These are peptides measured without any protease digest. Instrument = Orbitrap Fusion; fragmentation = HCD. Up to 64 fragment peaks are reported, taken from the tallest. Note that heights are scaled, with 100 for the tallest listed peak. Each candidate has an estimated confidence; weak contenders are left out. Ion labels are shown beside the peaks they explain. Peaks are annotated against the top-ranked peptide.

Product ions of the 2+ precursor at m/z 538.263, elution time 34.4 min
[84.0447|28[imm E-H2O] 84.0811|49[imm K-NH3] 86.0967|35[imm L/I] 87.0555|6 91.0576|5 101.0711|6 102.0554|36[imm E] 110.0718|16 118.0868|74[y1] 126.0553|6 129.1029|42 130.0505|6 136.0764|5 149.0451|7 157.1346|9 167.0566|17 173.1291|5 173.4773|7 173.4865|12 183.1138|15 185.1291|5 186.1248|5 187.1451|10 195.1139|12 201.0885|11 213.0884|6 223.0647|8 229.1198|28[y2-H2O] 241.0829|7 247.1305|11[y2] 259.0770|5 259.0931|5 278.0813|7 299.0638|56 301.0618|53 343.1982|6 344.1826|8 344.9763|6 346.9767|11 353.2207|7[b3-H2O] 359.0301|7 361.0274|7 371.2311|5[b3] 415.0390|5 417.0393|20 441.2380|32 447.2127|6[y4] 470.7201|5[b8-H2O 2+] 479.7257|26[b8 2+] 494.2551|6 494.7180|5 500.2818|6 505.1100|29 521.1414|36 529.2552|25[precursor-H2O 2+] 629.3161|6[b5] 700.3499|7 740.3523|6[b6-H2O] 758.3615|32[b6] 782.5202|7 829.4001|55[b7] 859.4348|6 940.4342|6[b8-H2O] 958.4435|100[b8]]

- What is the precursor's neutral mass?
  Neutral mass: 1074.511 Da; formula: (m/z − 1.00728) × 2.

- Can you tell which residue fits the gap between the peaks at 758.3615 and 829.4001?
  The observed gap, 71.0386, agrees with the residue mass of alanine (A), 71.0371.

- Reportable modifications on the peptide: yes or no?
  No reportable modification.

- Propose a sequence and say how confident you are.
  - KLEEEEAEV (99%)

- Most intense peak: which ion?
  The ion at m/z 958.4435 is b8, corresponding to the first 8 residues (KLEEEEAE), charge 1+.

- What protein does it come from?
  Bromodomain-containing protein 8 (BRD8, Q9H0E9), residues 150 to 158.